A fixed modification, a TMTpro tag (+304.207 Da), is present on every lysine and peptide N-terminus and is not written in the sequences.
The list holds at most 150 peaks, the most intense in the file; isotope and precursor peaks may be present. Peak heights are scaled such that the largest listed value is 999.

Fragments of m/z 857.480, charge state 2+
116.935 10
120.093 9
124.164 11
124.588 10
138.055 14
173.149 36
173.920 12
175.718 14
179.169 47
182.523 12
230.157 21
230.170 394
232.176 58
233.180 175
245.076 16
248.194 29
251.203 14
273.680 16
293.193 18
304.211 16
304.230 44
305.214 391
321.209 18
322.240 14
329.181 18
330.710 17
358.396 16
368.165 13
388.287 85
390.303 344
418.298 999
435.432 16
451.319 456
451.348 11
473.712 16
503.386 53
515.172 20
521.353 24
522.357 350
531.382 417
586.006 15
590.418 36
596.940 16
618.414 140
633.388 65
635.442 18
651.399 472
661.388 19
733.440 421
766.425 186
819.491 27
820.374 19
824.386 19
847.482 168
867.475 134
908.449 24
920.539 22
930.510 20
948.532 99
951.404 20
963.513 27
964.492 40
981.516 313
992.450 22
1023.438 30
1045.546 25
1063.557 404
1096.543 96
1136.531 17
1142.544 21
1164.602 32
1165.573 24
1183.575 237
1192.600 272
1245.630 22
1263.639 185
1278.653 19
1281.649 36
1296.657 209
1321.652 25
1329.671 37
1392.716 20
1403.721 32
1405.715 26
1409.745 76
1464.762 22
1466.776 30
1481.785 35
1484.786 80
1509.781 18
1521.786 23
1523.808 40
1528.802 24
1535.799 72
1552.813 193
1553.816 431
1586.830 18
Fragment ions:
| m/z | ion |
|---|---|
| 451.319 | y1 |
| 522.357 | y2 |
| 651.399 | y3 |
| 766.425 | y4 |
| 867.475 | y5 |
| 981.516 | y6 |
| 1096.543 | y7 |
| 1183.575 | y8 |
| 1296.657 | y9 |
| 418.298 | b1 |
| 531.382 | b2 |
| 618.414 | b3 |
| 733.440 | b4 |
| 847.482 | b5 |
| 948.532 | b6 |
| 1063.557 | b7 |
| 1192.600 | b8 |
| 1263.639 | b9 |
| 633.388 | y3-H2O |
| 963.513 | y6-H2O |
| 964.492 | y6-NH3 |
| 1165.573 | y8-H2O |
| 1278.653 | y9-H2O |
| 1045.546 | b7-H2O |
| 1245.630 | b9-H2O |
| 390.303 | a1 |
| 503.386 | a2 |
| 590.418 | a3 |
| 819.491 | a5 |
| 920.539 | a6 |
| 1164.602 | a8 |
| 245.076 | internal-DE |
| 305.214 | tag ion |
Putative IDs:
1. LLSDNTDEAK [99%]
Modified residues: only the fixed ones
Matched intensity: 71%
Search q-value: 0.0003
Protein match: Tetraspanin-8 (Tspan8, Q8R3G9)
Organism: Mus musculus
Neutral mass: 1712.945 Da
Residues whose order the peaks leave open: none

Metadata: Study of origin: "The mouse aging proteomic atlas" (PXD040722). Derived from Mus musculus. Tissue pulverised in liquid nitrogen; whole-tissue lysate in Laemmli buffer or low-soluble fraction after SDS/water washes; S-Trap trypsin digestion, TMT16plex labelling, high-pH RP fractionation; nano-LC C18 on Orbitrap Fusion Lumos, positive DDA. Sample conditions: strain: C57BL/6J; genotype: wild type; mixed in run: ages 6, 15, 24 and 30 months. Protease: trypsin. Instrument = Orbitrap Fusion Lumos.